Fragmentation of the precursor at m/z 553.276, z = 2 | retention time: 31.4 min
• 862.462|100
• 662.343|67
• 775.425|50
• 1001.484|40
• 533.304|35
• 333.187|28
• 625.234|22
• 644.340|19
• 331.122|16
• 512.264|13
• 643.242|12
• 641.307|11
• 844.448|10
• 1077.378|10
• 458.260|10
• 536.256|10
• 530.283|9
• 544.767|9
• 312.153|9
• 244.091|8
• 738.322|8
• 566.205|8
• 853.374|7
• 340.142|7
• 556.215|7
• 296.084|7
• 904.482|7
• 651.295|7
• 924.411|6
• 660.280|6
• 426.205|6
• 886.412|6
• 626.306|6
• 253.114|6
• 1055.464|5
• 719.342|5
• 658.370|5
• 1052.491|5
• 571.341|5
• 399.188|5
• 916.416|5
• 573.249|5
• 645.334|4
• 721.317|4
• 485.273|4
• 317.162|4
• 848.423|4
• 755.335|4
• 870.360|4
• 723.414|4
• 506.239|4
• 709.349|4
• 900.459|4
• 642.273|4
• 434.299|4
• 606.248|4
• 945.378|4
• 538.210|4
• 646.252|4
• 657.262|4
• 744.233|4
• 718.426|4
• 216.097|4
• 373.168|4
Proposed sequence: NESIESIKW (0.99)
Mods: none
Elemental formula: C49H76N12O17
Matched intensity: 56%
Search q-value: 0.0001
Measured neutral mass: 1104.537 Da
Residues whose order the peaks leave open: N1-E2, K8-W9
Fragment assignments: 333.19 (y(2)), 533.30 (y(4)), 662.34 (y(5)), 775.43 (y(6)), 862.46 (y(7)), 244.09 (b(2)), 331.12 (b(3)), 573.25 (b(5)), 660.28 (b(6)), 644.34 (y(5)-H2O), 844.45 (y(7)-H2O), 556.22 (b(5)-NH3), 642.27 (b(6)-H2O), 643.24 (b(6)-NH3), 216.10 (a(2)), 544.77 (p-NH3++), 458.26 (internal ESIK), 645.33 (y(5)-H2O iso1)

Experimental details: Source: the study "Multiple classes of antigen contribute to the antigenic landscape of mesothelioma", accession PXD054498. The origin of the sample is Homo sapiens. The sample: material: pleural effusion cells; clinical group: epithelioid malignant pleural mesothelioma; extract: HLA class I peptides (W6/32 immunoprecipitation). Data were acquired on peptides that had not been treated with a protease. Acquired on Bruker Daltonics timsTOF series.